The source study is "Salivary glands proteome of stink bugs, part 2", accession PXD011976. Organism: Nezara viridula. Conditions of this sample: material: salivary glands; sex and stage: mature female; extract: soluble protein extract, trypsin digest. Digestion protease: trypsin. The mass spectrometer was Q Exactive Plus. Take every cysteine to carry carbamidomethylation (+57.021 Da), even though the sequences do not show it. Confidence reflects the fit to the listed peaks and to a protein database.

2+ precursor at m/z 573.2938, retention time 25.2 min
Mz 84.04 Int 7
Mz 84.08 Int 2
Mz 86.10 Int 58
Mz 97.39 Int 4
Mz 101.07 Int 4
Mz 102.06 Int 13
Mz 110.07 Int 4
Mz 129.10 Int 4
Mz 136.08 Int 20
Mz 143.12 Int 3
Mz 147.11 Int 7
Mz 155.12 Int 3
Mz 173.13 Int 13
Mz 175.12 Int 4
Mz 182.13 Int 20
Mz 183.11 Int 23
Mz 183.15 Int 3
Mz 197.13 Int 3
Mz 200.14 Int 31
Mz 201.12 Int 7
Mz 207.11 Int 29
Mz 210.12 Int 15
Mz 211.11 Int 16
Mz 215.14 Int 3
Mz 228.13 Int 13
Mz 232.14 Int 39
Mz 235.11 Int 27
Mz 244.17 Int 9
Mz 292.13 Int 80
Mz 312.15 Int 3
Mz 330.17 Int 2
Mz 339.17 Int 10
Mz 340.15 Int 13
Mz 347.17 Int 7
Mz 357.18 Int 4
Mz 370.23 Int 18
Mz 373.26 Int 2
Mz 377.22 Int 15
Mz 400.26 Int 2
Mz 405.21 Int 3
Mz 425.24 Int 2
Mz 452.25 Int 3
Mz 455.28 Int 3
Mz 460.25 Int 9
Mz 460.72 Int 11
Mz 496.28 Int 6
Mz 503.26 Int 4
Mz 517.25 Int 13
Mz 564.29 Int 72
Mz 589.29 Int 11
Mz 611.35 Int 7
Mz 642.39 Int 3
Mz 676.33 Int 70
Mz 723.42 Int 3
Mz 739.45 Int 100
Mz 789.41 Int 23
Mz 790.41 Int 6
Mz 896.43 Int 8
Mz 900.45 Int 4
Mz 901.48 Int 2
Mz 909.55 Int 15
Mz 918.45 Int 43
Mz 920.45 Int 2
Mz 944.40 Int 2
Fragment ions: p-H2O++ 564.29; y6 676.33; imm(L/I) 86.10; y8 918.45; y2 232.14; a2 200.14; internal IS-H2O 183.11; y7 789.41; b2-NH3 211.11; b2-H2O 210.12; b3-NH3 340.15; b2 228.13; imm(E) 102.06; internal IS-CO 173.13; y5 589.29; b3-H2O 339.17; y4 460.25; b8-H2O 896.43; y3 347.17; imm(E-H2O) 84.04; internal IS 201.12; a1 101.07; b3 357.18; y1 175.12; b4-H2O 452.25; internal EIS-H2O 312.15; internal EIS 330.17
Best match: QVEISELDGR
Conf.: high, 99%
Mods: none
Formula: C47H80N14O19
Calculated monoisotopic mass: 1144.5724 Da
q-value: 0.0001
Source protein: Lamin Dm0 (NEZAVI_LOCUS4859, A0A9P0ECP2)
Protein positions: 242-251
Taxon: Nezara viridula
Precursor neutral mass: 1144.573 Da
Apparently also in the isolation window: AYGLPIERPK, 2+, precursor 572.33. Ions: y1 147.11; b2 235.11; y2 244.17; b3 292.13; y3 400.26; b4 405.21; y5 642.39; y6 739.45; y8 909.55